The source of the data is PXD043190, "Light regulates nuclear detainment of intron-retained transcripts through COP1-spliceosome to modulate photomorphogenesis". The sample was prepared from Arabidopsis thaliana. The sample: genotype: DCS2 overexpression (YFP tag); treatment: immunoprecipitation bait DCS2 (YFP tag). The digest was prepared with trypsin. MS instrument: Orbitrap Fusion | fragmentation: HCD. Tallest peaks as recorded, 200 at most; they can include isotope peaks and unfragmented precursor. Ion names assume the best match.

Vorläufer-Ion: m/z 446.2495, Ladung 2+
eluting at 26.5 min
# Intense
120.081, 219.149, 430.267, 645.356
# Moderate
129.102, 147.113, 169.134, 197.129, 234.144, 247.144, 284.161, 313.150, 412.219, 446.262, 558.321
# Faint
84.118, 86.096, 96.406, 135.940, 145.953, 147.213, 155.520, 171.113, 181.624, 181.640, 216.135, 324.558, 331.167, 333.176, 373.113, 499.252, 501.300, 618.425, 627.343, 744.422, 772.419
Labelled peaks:
147.113: y1 +K
234.144: y2 +S
430.267: y4 +PV
501.300: y5 +A
558.321: y6 +G
645.356: y7 +S
744.422: y8 +V
247.144: b2 +FV
129.102: y1-H2O
216.135: y2-H2O
627.343: y7-H2O
219.149: a2
169.134: PV-CO internal
197.129: PV internal
284.161: PVS internal
313.150: SGAP internal
120.081: imm(F)
Peptide: FVSGAPVSK (99%)
Mods: none
Precursor mass error: -1.9 ppm
Matched intensity: 82%
Bonds covered: 7 of 8
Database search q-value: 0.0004
Stretches of unproven order: P6-V7